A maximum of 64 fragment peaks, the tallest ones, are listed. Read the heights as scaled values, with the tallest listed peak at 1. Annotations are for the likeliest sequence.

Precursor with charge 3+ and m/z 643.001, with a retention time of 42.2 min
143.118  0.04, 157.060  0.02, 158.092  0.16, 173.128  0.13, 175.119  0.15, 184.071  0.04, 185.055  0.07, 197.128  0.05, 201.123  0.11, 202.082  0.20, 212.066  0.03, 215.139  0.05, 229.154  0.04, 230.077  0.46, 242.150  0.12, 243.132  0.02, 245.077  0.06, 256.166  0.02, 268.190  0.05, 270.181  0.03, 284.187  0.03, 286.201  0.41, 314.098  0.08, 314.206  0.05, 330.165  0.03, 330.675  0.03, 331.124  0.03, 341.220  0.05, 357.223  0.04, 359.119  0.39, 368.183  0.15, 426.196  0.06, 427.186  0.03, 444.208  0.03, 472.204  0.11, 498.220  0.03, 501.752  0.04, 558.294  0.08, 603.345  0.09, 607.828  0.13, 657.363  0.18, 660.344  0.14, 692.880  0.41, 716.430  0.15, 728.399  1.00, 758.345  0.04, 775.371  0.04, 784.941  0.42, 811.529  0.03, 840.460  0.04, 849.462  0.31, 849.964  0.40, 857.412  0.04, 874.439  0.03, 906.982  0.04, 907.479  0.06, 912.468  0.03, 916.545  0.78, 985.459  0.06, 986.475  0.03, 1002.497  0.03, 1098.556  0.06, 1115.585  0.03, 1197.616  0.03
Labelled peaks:
175.12 → y(1)
660.34 → y(5)
330.68 → y(5)²⁺
775.37 → y(6)
874.44 → y(7)
1002.50 → y(8)
501.75 → y(8)²⁺
1115.59 → y(9)
558.29 → y(9)²⁺
607.83 → y(10)²⁺
657.36 → y(11)²⁺
692.88 → y(12)²⁺
728.40 → y(13)²⁺
784.94 → y(14)²⁺
849.46 → y(15)²⁺
906.98 → y(16)²⁺
230.08 → b(2)
359.12 → b(3)
472.20 → b(4)
158.09 → y(1)-NH3
758.35 → y(6)-NH3
857.41 → y(7)-NH3
1098.56 → y(9)-NH3
1197.62 → y(10)-NH3
840.46 → y(15)-H2O²⁺
212.07 → b(2)-H2O
202.08 → a(2)
331.12 → a(3)
444.21 → a(4)
215.14 → internal EI-CO
242.15 → internal LQ
243.13 → internal EI
245.08 → internal DE
256.17 → internal IAA
270.18 → internal AVV
341.22 → internal VLQ
849.96 → y(15)²⁺ iso1
907.48 → y(16)²⁺ iso1
Interpretation: (cam)-GDEIAAVVLQVDAERER
Confidence in the match: medium
Alternatives: GD(cam)EIAAVVLQVDAERER (very low)
Observed mass: 1925.981 Da

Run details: Conditions of this sample: method: data-dependent acquisition. Proteins were proteolysed with trypsin. Ion dissociation was performed by HCD.